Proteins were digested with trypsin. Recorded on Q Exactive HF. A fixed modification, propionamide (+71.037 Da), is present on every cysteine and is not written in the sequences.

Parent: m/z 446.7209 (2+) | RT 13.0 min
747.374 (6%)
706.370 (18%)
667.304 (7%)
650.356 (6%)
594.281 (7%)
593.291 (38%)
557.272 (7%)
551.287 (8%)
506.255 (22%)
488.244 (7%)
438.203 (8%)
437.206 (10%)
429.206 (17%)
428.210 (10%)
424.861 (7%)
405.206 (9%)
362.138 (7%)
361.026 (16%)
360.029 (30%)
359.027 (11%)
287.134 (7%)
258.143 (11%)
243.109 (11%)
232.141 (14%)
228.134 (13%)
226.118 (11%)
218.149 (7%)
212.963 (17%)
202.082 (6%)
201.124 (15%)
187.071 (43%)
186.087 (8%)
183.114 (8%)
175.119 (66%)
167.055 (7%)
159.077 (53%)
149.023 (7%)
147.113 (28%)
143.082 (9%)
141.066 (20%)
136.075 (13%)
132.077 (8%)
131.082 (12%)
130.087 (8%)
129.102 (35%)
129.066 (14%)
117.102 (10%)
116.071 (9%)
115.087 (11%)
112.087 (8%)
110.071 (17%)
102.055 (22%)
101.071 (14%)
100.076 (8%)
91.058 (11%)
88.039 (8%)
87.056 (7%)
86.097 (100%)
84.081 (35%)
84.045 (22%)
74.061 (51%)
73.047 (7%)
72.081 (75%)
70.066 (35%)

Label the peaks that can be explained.
175.119: y1 +R, 405.206: y3 +TE, 506.255: y4 +T, 593.291: y5 +S, 706.370: y6 +L, 187.071: b2 +GE, 488.244: b5 +LST, 287.134: y2-NH3, 159.077: a2, 438.203: precursor-NH3 2+, 74.061: immonium T, 84.045: immonium E-H2O, 86.097: immonium L/I, 102.055: immonium E, 112.087: immonium R-NH3

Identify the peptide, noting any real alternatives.
GELSTTER
Match probability: 99%
Next best: none found

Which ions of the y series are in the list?
y1, y3, y4, y5 and y6.